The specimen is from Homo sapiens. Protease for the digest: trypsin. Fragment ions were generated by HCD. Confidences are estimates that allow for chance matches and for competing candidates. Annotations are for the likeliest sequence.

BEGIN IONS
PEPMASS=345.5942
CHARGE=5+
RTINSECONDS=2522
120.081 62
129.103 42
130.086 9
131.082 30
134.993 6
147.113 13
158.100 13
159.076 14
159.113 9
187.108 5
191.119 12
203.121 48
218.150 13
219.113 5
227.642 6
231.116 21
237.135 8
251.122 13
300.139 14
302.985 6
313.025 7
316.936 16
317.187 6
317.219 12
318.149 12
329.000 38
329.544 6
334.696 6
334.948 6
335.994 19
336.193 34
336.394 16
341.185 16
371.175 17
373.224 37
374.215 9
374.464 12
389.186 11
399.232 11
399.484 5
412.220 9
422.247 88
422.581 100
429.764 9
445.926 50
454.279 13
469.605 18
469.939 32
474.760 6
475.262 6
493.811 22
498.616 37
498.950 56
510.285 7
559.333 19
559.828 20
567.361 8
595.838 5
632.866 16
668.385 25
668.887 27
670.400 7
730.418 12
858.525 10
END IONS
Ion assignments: 147.113 y1, 218.150 y2, 317.219 y3, 159.113 y3^2, 454.279 y4, 227.642 y4^2, 567.361 y5, 858.525 y7, 429.764 y7^2, 493.811 y8^2, 329.544 y8^3, 559.333 y9^2, 373.224 y9^3, 632.866 y10^2, 422.247 y10^3, 668.385 y11^2, 445.926 y11^3, 469.605 y12^3, 498.616 y13^3, 231.116 b2, 318.149 b3, 389.186 b4, 129.103 y1-18, 130.086 y1-17, 300.139 b3-18, 371.175 b4-18, 203.121 a2, 131.082 int SA-28, 159.076 int SA, 187.108 int VS, 191.119 int AF-28, 219.113 int AF, 237.135 int HV, 120.081 imm. F, 422.581 y10^3 isotope, 498.950 y13^3 isotope, 668.887 y11^2 isotope
Sequence: MVSAAFMKKYIHVAK 99%
Modified residues: none | Calculated mass: 1722.9313 Da | Bonds covered: 12 of 14 | Protein: DNA replication licensing factor MCM3 (MCM3, P25205) | Species: Homo sapiens | Residues whose order the peaks leave open: M1-V2, K9-Y10